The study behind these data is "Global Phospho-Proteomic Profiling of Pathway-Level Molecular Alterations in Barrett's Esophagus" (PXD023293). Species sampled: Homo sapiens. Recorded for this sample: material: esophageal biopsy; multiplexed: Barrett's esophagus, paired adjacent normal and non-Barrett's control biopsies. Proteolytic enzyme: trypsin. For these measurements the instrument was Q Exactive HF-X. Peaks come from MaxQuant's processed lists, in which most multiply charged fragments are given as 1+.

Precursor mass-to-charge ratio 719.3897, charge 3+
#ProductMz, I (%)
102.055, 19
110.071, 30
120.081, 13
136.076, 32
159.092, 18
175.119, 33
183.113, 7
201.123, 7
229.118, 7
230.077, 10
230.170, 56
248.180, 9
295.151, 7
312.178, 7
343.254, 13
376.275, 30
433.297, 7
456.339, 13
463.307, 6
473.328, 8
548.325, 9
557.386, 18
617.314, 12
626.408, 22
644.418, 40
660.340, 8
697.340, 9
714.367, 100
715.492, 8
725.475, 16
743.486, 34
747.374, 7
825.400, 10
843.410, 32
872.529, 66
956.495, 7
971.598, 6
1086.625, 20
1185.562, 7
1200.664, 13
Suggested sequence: [TMT6plex]-LLTSVEVDNIEPSAFHR
Est. probability: 0.99
Modified residues: a TMT 6/10/11-plex tag on the N-terminus | Elemental formula: C93[13C]4H155N24[15N]O30 | Monoisotopic mass: 2155.1476 Da | Share of listed intensity explained: 82% | Protein match: Ubiquitin carboxyl-terminal hydrolase 54 (USP54, Q70EL1) | Protein positions: 955-971 | Residues whose order the peaks leave open: S13-F15
Peak identities: 102.055 immonium E; 110.071 immonium H; 120.081 immonium F; 175.119 y1; 201.123 internal VE-28; 229.118 internal VE; 230.077 internal DN; 230.170 tag ion; 295.151 y2-17; 312.178 y2; 343.254 b1; 456.339 b2; 557.386 b3; 617.314 y5; 626.408 b4-18; 644.418 b4; 697.340 y6-17; 714.367 y6; 715.492 a5; 725.475 b5-18; 743.486 b5; 825.400 y7-18; 843.410 y7; 872.529 b6; 956.495 y8; 971.598 b7; 1086.625 b8; 1185.562 y10; 1200.664 b9